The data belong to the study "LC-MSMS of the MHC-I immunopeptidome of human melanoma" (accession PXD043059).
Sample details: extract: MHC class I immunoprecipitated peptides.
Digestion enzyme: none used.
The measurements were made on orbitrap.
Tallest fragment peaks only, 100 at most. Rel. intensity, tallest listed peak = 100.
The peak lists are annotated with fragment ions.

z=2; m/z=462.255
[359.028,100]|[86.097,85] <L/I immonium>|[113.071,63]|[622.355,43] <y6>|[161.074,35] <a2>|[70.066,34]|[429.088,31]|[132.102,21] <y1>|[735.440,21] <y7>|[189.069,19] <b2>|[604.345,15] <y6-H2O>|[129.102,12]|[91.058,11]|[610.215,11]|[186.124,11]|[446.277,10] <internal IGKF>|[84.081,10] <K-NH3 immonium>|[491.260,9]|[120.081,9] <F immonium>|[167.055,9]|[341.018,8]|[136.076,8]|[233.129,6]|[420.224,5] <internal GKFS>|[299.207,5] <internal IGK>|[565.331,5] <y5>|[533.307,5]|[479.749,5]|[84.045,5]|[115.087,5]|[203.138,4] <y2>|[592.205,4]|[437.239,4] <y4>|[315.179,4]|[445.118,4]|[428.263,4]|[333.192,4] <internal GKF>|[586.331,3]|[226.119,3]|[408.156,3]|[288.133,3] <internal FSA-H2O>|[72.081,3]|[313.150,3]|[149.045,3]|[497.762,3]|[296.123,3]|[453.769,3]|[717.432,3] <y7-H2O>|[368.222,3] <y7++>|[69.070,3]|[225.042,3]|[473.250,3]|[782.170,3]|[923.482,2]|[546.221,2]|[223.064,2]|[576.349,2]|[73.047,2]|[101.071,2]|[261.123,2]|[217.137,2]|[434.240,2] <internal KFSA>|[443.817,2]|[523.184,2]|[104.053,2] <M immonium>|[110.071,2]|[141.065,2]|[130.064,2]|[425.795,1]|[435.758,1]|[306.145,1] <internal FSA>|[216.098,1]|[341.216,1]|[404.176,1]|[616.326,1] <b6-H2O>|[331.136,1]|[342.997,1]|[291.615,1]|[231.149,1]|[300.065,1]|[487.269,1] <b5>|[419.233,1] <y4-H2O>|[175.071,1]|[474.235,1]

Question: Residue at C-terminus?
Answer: Leucine or isoleucine, written L/I.

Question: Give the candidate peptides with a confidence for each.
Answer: GMIGKFSAL
Conf.: high, 99%
Alternatives: none close

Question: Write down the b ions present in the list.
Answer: b2 and b5.